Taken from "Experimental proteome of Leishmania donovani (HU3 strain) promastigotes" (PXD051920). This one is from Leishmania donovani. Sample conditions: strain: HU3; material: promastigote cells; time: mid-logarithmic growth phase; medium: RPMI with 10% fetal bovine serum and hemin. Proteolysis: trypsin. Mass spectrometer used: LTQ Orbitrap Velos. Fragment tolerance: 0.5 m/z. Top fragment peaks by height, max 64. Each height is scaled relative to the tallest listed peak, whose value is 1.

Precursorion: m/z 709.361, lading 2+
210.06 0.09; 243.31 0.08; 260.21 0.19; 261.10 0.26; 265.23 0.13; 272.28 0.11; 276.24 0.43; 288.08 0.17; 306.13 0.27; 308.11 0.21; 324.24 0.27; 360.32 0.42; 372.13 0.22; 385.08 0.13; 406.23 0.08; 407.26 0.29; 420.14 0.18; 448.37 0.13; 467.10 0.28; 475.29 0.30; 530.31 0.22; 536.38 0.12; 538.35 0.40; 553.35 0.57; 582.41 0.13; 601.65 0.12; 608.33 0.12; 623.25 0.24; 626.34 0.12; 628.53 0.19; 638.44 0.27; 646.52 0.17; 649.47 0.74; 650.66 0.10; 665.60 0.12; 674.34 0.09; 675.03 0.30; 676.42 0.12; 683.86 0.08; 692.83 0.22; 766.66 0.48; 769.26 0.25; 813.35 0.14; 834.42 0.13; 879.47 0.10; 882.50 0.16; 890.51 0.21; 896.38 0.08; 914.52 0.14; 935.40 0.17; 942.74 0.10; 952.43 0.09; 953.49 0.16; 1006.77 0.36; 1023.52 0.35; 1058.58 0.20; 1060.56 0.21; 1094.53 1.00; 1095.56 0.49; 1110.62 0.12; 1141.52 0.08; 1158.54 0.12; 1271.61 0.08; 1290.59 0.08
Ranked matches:
- SVHAAADKYDVNK: 99%
Calculated mass: 1416.6997 Da
Intensity explained: 34%
Observed mass: 1416.707 Da
Order taken from the database: S1-H3, A6-D7
Peak identities: y2 261.10 | b3-H2O 306.13 | b3 324.24 | y3 360.32 | b5-H2O 448.37 | y4 475.29 | y5 638.44 | y6 766.66 | y8-NH3 935.40 | y8 952.43 | y9 1023.52 | b10 1058.58 | y10 1094.53 | y10 13C 1095.56 | b12 1271.61